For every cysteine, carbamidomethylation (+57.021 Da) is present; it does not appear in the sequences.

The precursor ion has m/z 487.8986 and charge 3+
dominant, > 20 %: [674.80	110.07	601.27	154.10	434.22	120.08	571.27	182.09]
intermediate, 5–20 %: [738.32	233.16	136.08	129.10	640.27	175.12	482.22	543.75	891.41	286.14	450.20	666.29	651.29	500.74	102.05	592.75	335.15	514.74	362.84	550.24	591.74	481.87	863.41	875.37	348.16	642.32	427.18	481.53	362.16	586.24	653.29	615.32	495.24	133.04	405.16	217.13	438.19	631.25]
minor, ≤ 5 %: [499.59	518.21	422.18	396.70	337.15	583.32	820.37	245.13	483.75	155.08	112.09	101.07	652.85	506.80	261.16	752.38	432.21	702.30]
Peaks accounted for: y1 +R = 175.12; y2 +C = 335.15; y3 +V = 434.22; y4 +H = 571.27; y4²⁺ = 286.14; y5 +A = 642.32; y8²⁺ +RQC = 543.75; y8³⁺ = 362.84; y9²⁺ +D = 601.27; y10²⁺ +F = 674.80; y10³⁺ = 450.20; b2 +LF = 261.16; b6 = 820.37; b7 +A = 891.41; b8²⁺ +H = 514.74; y9-NH3²⁺ = 592.75; y10-NH3²⁺ = 666.29; a2 = 233.16; a7 = 863.41; precursor-NH3³⁺ = 482.22; imm Q = 101.07; imm H = 110.07; imm R-NH3 = 112.09; imm F = 120.08; imm C(cam) = 133.04
Best hit: LFDRQCAHVCR
Assignment confidence: confident, 99%
Formula: C60H96N22O17S2 | Share of listed intensity explained: 61% | Bonds covered: 8 of 10 | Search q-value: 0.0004 | Observed mass: 1460.674 Da | Residues whose order the peaks leave open: R4-C6

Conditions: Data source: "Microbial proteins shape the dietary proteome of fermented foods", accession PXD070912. Sample details: material: tempeh; extract: SDS lysate, S-Trap tryptic peptides. Enzymatic digestion was performed using trypsin. Data were collected with HCD fragmentation on Orbitrap Exploris 480.